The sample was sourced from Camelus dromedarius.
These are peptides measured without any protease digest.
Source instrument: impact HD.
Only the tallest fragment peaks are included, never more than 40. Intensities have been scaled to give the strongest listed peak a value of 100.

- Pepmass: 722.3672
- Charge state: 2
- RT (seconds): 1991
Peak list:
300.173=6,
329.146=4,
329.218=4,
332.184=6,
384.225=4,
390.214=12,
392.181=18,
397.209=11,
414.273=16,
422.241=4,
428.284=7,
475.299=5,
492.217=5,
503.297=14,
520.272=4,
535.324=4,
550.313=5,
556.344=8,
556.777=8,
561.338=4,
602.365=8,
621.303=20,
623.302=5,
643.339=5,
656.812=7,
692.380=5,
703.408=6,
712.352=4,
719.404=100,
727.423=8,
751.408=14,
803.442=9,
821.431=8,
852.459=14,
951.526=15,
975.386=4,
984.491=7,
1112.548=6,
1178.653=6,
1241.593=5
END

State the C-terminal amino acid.
Residue: leucine or isoleucine (L/I).

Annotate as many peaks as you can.
y3: 332.18
y6: 623.30
b6: 550.31
b8: 692.38
b9: 821.43
b10: 984.49
b12: 1112.55
b12^2+: 556.78
b13: 1241.59
b13^2+: 621.30
b14^2+: 656.81
int. GAEA: 329.15

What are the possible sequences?
1. GKIGGHAAEYGAEAL [very strong]

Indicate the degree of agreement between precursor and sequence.
We calculate m/z 722.3650, so the error is +3.1 ppm.

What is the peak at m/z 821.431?
The peak at m/z 821.431 comes from b9, that is, the first 9 residues (GKIGGHAAE), charge 1+.